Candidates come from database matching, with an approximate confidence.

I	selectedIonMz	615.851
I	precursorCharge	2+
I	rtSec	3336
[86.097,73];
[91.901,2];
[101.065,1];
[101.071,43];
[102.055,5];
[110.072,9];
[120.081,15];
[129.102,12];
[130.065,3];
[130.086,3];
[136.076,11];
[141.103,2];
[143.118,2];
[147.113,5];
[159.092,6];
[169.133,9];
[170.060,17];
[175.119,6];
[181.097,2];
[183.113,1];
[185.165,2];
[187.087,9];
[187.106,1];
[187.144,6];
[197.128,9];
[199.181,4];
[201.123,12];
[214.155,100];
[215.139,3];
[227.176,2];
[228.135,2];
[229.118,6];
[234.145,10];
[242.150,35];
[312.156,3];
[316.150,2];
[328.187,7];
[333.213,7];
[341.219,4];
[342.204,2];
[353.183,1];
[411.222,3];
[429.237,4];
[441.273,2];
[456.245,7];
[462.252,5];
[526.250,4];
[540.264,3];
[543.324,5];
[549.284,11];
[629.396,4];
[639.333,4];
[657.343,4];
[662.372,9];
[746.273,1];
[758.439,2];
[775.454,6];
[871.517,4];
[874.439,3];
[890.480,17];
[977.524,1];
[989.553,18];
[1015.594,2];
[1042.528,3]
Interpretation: [+57.0215]-ALVDILSEVSK
Reliability: 0.70
Precursor neutral mass: 1229.687 Da
Fragment annotation: {"86.097": "L/I immonium", "101.071": "a1", "102.055": "E immonium", "129.102": "y1-18", "130.086": "y1-17", "147.113": "y1", "183.113": "int. LS-18", "187.106": "int. VS", "199.181": "int. IL-28", "201.123": "int. LS", "214.155": "a2", "227.176": "int. IL", "229.118": "int. DI", "234.145": "y2", "242.150": "b2", "316.150": "int. SEV", "328.187": "int. LVD", "333.213": "y3", "341.219": "b3", "342.204": "int. DIL", "429.237": "int. DILS", "441.273": "int. LVDI", "456.245": "b4", "462.252": "y4", "549.284": "y5", "662.372": "y6", "775.454": "y7", "890.480": "y8", "989.553": "y9"}

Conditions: Sample species: Homo sapiens. Recorded for this sample: strain: HEK293T; material: cells; treatment: paclitaxel (mitotic arrest); time: mitosis; medium: DMEM with 10% fetal bovine serum; extract: anti-FLAG immunoprecipitation, in-gel digest. The sample was digested using trypsin. Run on Q Exactive HF, fragmented with HCD.